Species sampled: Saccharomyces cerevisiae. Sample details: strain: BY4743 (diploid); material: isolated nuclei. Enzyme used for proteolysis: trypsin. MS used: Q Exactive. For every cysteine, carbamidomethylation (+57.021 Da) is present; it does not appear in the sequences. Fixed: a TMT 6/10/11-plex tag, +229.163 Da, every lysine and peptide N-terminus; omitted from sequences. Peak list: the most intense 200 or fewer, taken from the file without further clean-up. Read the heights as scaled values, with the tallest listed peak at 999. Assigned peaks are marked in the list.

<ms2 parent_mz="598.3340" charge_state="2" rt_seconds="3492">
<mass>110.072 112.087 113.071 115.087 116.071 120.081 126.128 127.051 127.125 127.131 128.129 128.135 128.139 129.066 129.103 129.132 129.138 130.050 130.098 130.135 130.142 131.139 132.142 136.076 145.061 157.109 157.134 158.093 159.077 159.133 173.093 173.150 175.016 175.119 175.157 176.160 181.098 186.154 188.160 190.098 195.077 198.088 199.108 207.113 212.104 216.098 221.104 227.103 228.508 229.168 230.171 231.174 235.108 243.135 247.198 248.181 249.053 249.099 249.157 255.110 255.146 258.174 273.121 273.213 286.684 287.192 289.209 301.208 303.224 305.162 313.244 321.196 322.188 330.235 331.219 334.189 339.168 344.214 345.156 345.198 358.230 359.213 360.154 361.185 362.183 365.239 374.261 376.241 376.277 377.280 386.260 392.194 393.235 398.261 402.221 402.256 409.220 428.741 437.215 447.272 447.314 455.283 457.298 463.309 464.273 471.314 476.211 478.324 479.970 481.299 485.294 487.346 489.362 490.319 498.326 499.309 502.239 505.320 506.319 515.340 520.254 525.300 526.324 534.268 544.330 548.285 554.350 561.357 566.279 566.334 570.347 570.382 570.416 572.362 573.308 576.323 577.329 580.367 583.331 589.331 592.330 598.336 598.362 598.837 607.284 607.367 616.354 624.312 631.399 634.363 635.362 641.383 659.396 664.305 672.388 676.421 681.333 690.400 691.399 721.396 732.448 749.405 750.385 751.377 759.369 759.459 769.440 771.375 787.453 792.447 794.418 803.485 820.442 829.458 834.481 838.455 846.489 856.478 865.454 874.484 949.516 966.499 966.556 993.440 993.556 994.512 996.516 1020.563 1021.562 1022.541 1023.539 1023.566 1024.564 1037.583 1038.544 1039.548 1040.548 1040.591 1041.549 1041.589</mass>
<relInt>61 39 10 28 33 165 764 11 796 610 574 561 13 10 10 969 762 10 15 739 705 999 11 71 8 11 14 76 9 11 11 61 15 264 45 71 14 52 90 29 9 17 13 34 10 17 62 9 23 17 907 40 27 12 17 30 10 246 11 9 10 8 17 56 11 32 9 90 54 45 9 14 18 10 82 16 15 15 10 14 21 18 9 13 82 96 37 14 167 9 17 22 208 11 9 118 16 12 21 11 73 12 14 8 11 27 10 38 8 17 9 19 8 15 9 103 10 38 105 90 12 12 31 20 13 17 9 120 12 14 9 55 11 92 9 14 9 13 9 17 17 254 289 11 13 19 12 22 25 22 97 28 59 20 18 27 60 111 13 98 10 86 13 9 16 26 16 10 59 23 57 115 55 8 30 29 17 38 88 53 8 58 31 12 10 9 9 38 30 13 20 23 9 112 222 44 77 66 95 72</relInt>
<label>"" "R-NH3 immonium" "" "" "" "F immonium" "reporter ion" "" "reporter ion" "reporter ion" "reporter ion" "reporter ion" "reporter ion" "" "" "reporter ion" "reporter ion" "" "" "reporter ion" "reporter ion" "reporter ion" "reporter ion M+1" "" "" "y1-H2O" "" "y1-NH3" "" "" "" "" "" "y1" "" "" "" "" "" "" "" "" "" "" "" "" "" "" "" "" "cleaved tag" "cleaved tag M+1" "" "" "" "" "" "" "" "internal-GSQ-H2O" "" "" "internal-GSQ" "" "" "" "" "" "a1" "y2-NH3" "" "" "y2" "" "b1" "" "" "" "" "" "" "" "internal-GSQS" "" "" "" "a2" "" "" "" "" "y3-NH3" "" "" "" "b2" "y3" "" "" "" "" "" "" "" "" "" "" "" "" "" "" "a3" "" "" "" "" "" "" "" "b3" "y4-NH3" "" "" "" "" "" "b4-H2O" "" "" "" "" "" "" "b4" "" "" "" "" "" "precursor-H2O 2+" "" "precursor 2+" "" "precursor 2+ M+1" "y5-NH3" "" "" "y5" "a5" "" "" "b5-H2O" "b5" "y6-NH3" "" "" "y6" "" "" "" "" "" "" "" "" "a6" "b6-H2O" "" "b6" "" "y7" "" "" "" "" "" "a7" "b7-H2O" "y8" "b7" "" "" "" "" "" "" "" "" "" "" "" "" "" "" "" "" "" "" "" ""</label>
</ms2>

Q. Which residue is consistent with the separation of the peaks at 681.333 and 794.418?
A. Between the peaks lies a gap of 113.085, matching leucine or isoleucine (L/I), for which the residue mass is 113.084.

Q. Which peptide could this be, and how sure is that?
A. TAIGSQSFR
Estimated confidence: 99%

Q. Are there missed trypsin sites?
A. There are none.

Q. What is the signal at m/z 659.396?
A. The identity of the m/z 659.396 peak is b5: the first 5 residues (TAIGS), charge 1+.

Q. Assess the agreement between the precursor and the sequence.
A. The error is -2.1 ppm, given a calculated m/z of 598.3353.

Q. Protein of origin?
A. Tubulin beta chain (TUB2, P02557), residues 274 to 282.